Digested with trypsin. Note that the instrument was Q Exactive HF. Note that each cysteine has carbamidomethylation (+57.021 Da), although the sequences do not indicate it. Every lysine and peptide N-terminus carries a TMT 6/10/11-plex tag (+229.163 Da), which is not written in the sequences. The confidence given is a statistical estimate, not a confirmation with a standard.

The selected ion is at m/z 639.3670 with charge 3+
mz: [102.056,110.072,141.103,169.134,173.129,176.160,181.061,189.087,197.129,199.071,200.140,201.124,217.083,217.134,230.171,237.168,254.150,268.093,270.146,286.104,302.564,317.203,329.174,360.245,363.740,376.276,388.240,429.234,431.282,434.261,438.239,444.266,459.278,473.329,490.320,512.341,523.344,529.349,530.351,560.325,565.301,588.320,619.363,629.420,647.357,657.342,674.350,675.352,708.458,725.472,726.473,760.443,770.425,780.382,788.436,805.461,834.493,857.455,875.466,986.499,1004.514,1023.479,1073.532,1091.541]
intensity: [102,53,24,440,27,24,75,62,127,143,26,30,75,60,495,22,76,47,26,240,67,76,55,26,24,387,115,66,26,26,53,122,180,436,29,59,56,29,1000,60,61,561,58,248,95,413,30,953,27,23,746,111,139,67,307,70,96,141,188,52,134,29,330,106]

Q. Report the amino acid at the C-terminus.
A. K = lysine.

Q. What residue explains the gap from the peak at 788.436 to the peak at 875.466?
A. The gap equals 87.030 and corresponds to serine (S), which has a residue mass of 87.032.

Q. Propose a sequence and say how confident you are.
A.
  SAAESISESVPVGPK: 99%

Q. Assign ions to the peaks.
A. 102.056 = imm(E); 169.134 = internal-VP-CO; 173.129 = internal-SI-CO; 189.087 = internal-ES-CO; 197.129 = internal-VP; 199.071 = internal-ES-H2O; 201.124 = internal-SI; 217.083 = internal-ES; 230.171 = tag ion; 237.168 = y2²⁺; 254.150 = internal-PVG; 317.203 = b1; 360.245 = a2; 363.740 = y5²⁺; 376.276 = y1; 388.240 = b2; 431.282 = a3; 459.278 = b3; 473.329 = y2; 512.341 = y3-H2O; 530.351 = y3; 560.325 = a4; 588.320 = b4; 629.420 = y4; 647.357 = a5; 657.342 = b5-H2O; 675.352 = b5; 726.473 = y5; 760.443 = a6; 770.425 = b6-H2O; 788.436 = b6; 857.455 = b7-H2O; 875.466 = b7; 986.499 = b8-H2O; 1004.514 = b8; 1073.532 = b9-H2O; 1091.541 = b9